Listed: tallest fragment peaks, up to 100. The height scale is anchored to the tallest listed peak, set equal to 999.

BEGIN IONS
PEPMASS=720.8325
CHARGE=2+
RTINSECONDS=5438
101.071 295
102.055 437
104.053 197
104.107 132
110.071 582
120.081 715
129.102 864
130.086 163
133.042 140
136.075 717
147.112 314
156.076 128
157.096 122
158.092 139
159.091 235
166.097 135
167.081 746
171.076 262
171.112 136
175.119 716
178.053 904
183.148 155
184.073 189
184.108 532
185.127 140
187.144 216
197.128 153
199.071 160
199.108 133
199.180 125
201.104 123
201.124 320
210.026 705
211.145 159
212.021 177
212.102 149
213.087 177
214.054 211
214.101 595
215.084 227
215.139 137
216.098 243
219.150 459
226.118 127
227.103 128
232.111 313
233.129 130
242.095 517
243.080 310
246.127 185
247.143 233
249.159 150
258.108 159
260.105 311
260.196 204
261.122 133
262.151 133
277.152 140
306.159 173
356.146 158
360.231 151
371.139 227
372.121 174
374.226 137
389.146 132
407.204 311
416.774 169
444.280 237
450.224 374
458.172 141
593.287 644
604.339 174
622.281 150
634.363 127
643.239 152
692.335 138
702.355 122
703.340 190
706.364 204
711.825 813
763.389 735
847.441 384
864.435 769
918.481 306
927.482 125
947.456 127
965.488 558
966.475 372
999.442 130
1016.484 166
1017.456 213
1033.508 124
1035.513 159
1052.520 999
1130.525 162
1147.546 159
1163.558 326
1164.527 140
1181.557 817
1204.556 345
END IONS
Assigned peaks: y1 +R (175.12); y2 +M (306.16); y3 +T (407.20); y4 +W (593.29); y5 +I (706.36); y6 +G (763.39); y7 +T (864.44); y8 +T (965.49); y9 +S (1052.52); y10 +E (1181.56); b2 +QM (260.11); b3 +E (389.15); y1-NH3 (158.09); y10-H2O (1163.56); y10-NH3 (1164.53); b2-H2O (242.10); b2-NH3 (243.08); b3-H2O (371.14); b3-NH3 (372.12); b4-H2O (458.17); a1 (101.07); a2 (232.11); p-H2O++ (711.83); imm E (102.06); imm M (104.05); imm W (159.09)
Candidate: QMESTTGIWTMR
Match confidence: very strong, 99%
Alternatives: none found
PTMs: none
Chemical formula: C60H97N17O20S2
Precursor error: -2.3 ppm
Matched intensity: 37%
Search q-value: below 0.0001
Protein match: SH3 domain-containing protein (DPMN_053680, A0A9D4HP23)
Protein positions: 84-95
Stretches of unproven order: Q1-M2
Looks chimeric with: HKTPVIALVGNDAGWTQISR [z=3] - y2 (262.15); y5 (604.34); y7 (847.44); y8 (918.48); y9 (1033.51); y10 (1147.55)

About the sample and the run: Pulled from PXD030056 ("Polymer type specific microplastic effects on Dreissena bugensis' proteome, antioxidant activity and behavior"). Species: Dreissena rostriformis bugensis. Sample conditions: material: digestive gland. Enzyme: trypsin. Recorded on Q Exactive HF-X.